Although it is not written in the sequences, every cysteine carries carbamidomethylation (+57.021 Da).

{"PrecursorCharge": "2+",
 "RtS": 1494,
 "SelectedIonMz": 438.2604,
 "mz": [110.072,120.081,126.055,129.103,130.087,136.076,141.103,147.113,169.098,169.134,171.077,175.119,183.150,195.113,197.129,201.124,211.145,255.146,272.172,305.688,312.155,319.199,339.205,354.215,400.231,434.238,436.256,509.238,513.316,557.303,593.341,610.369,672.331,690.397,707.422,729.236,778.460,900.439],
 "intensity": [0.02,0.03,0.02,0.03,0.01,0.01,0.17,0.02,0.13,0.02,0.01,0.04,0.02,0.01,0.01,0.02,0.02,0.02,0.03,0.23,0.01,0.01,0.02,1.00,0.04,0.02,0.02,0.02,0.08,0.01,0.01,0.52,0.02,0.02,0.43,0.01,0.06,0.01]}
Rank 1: PAPPLQPR - very high
Calculated monoisotopic mass: 874.5025 Da
Share of listed intensity explained: 90%
From protein: Muscarinic acetylcholine receptor M4 (CHRM4, P08173)
Protein positions: 324-331
Taxon: Homo sapiens
Order not shown by the fragments: none
Fragment assignments: 354.215 y6^2; 610.369 y5; 707.422 y6; 305.688 y5^2; 141.103 a2; 169.098 b2; 513.316 y4; 778.460 y7; 400.231 y3; 175.119 y1; 272.172 y2; 690.397 y6-17; 436.256 internal PPLQ; 255.146 y2-17; 183.150 internal PL-28; 339.205 internal PLQ; 211.145 internal PL; 195.113 internal PP; 593.341 y5-17

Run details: The sample material stems from Homo sapiens. Acquired with HCD fragmentation.